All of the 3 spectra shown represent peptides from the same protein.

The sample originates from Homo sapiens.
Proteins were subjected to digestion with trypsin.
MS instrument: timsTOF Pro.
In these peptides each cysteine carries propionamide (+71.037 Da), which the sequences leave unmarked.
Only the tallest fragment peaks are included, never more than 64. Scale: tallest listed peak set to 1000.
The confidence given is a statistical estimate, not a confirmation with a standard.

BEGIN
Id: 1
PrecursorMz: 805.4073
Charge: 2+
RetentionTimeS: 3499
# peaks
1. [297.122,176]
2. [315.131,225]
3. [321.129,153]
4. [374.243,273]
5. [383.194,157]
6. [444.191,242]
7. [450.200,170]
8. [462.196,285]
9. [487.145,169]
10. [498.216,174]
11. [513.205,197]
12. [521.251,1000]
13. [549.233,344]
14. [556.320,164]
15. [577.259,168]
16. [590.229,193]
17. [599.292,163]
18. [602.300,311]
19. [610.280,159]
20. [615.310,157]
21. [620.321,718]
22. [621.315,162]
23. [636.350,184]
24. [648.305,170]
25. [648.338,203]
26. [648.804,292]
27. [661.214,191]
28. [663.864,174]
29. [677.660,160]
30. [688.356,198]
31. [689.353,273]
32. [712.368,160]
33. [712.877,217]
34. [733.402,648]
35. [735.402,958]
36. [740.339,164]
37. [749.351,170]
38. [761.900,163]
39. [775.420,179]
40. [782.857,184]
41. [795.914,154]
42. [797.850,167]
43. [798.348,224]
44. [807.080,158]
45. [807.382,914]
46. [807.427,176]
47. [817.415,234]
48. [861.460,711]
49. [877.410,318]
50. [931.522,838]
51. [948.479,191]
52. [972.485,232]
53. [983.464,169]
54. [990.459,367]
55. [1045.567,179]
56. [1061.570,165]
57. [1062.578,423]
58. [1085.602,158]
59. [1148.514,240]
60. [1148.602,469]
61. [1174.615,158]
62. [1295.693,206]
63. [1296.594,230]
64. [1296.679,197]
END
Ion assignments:
  297.122 b3-H2O+
  315.131 b3+
  444.191 b4-H2O+
  450.200 internal QFSS
  462.196 b4+
  521.251 y4+
  549.233 b5+
  556.320 y5-CH4SO+
  620.321 y5+
  648.338 y11++
  712.368 y12++
  733.402 y6+
  749.351 b7+
  861.460 y7+
  877.410 b8+
  972.485 b9-H2O+
  1061.570 y9+
  1148.602 y10+
  1295.693 y11+
Leading candidate: EGQFSSLQLVAM[+15.9949]QR [very high, 99%]
Another precursor seems to contribute: DGDFENPVPYTGAVK, charge 2, m/z 804.88; its peaks: y4+ 374.243, y7+ 735.402, y9+ 931.522, y10+ 1045.567, y11+ 1174.615

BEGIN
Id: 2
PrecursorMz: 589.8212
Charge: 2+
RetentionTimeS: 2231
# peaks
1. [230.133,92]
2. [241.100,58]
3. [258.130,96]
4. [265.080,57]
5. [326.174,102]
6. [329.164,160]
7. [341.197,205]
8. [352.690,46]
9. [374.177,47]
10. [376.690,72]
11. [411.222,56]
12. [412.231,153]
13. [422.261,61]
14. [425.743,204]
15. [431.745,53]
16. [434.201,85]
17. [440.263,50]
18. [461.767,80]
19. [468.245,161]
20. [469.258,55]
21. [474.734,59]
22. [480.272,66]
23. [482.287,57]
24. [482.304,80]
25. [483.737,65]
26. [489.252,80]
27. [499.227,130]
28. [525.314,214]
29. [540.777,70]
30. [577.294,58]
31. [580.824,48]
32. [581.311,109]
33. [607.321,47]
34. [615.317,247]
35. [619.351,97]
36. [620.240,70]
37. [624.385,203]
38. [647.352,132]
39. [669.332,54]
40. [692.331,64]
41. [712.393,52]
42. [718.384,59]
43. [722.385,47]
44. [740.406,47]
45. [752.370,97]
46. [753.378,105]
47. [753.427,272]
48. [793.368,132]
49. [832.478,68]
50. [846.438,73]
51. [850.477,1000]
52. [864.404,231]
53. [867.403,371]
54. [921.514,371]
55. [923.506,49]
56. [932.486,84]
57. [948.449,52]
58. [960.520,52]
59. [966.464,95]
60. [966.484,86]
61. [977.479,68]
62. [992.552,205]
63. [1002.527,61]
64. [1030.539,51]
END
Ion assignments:
  230.133 a2+
  326.174 internal PEV
  329.164 b3+
  341.197 y3+
  412.231 y4+
  425.743 y8++
  525.314 y5+
  581.311 parent-NH3++
  624.385 y6+
  647.352 internal PEVIAH
  753.427 y7+
  832.478 y8-H2O+
  850.477 y8+
  921.514 y9+
  992.552 y10+
Leading candidate: WAAPEVIAHGK [very high, 99%]

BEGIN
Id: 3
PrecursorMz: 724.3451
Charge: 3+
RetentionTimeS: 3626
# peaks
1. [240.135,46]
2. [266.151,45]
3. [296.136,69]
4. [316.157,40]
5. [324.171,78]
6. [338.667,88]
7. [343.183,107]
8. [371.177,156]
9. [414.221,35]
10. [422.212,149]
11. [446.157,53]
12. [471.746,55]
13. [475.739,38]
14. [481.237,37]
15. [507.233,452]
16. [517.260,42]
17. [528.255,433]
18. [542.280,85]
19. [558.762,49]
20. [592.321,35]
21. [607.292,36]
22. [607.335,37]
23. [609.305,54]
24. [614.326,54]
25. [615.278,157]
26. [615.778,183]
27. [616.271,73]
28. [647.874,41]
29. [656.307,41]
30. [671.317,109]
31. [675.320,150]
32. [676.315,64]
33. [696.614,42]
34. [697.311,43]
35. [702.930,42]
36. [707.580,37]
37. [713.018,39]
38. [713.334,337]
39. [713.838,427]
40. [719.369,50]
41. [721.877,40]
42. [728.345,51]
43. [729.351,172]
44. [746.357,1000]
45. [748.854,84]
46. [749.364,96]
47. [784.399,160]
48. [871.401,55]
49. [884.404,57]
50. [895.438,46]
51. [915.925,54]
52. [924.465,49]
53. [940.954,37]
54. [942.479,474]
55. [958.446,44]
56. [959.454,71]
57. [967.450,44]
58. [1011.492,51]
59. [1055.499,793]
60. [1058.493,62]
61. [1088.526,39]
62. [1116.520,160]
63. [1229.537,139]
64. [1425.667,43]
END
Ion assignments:
  240.135 internal PAA
  296.136 b3+
  371.177 internal PVC
  422.212 b9++
  471.746 b10++
  507.233 b5+
  528.255 y8++
  542.280 y4+
  558.762 b11++
  607.292 b12++
  615.278 y9++
  615.778 y9++ isotope
  656.307 y10-NH3++
  671.317 y5+
  675.320 b7+
  713.334 y11++
  713.838 y11++ isotope
  728.345 b8-H2O+
  746.357 b8+
  748.854 y12++
  784.399 y6+
  924.465 b10-H2O+
  942.479 b10+
  958.446 y7+
  1055.499 y8+
  1088.526 a11+
  1116.520 b11+
  1229.537 y9+
  1425.667 y11+
Leading candidate: SHAPNPAAPVCPCLEGFYR [very high, 99%]

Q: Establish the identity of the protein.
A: Ephrin type-B receptor 6 (EPHB6, O15197).

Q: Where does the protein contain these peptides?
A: SHAPNPAAPVCPCLEGFYR (338-356), EGQFSSLQLVAMQR (764-777), WAAPEVIAHGK (827-837).

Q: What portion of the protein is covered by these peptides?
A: 44 of 1021 amino acid residues (4%).